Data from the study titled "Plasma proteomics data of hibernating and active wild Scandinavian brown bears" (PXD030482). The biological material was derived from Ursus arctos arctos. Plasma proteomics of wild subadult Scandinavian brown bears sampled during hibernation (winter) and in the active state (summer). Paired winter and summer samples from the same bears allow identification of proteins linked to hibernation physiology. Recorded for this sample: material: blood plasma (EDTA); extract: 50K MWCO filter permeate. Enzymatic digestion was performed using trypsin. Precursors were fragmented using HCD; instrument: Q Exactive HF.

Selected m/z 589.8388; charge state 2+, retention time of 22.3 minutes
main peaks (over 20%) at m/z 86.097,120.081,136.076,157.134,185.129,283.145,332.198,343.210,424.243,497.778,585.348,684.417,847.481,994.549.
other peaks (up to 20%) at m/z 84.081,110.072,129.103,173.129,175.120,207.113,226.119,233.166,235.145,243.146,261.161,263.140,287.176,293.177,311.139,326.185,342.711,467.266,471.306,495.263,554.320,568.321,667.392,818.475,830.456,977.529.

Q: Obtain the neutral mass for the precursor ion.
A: In daltons, 1177.663, from (m/z − 1.00728) × 2.

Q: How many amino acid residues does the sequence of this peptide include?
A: 10 amino acid residues.

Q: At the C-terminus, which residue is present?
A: Arginine, i.e. R.

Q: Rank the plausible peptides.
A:
1. ALFYVNKPAR | 0.99

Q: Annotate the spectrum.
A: Imm-K-NH3 at 84.081 | Imm-L/I at 86.097 | Imm-F at 120.081 | Imm-Y at 136.076 | a2+ at 157.134 | y1+ at 175.120 | b2+ at 185.129 | internal LF-CO at 233.166 | internal YV-CO at 235.145 | internal NK at 243.146 | internal LF at 261.161 | internal YV at 263.140 | internal FY-CO at 283.145 | y5++ at 293.177 | internal FY at 311.139 | y3-NH3+ at 326.185 | b3+ at 332.198 | y6++ at 342.711 | y3+ at 343.210 | y7++ at 424.243 | b8++ at 467.266 | y4+ at 471.306 | b4+ at 495.263 | y8++ at 497.778 | y9++ at 554.320 | y5-NH3+ at 568.321 | y5+ at 585.348 | y6-NH3+ at 667.392 | y6+ at 684.417 | y7-NH3+ at 830.456 | y7+ at 847.481 | y8-NH3+ at 977.529 | y8+ at 994.549

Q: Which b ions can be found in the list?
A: b2, b3, b4 and b8.

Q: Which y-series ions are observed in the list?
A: y1, y3, y4, y5, y6, y7, y8 and y9.

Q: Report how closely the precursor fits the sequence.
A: Taking 589.8377 as the calculated m/z, the error equals +1.9 ppm.

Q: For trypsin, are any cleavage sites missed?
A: The peptide contains none.